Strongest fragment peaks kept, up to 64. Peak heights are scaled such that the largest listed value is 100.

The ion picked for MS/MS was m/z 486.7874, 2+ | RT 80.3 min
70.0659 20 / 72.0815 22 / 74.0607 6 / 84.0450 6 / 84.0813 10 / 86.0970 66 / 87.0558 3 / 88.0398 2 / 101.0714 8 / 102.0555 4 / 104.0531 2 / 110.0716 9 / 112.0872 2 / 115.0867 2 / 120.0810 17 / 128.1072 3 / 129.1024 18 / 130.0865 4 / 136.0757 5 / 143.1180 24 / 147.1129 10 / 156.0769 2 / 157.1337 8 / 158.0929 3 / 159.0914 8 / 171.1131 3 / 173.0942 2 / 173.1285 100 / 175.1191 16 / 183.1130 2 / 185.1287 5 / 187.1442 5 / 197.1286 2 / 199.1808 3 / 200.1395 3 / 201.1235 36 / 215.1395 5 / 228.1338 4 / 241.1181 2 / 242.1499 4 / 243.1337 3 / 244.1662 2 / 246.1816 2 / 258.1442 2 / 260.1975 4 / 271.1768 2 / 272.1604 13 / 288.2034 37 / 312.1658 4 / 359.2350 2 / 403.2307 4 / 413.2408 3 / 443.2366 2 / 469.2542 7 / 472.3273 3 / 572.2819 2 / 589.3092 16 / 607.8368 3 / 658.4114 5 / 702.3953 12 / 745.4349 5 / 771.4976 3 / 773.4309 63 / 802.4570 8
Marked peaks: 175.1191 is y1, 288.2034 is y2, 472.3273 is y4, 658.4114 is y5, 745.4349 is y6, 802.4570 is y7, 171.1131 is b1, 228.1338 is b2, 158.0929 is y1-NH3, 271.1768 is y2-NH3, 143.1180 is a1, 200.1395 is a2, 86.0970 is imm. L/I, 112.0872 is imm. R-NH3, 159.0914 is imm. W
Interpretation: [Carbamidomethyl]-LGSWLAIR - probable
Modifications: carbamidomethylation on the N-terminus; Intensity explained: 29%; Bond coverage: 6 of 7; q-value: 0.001; Observed mass: 971.560 Da

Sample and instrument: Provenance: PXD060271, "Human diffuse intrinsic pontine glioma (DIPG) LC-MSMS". Source organism: Homo sapiens. Peptides were generated by digestion with trypsin. Instrument used: Q Exactive HF. Fragmentation used: HCD.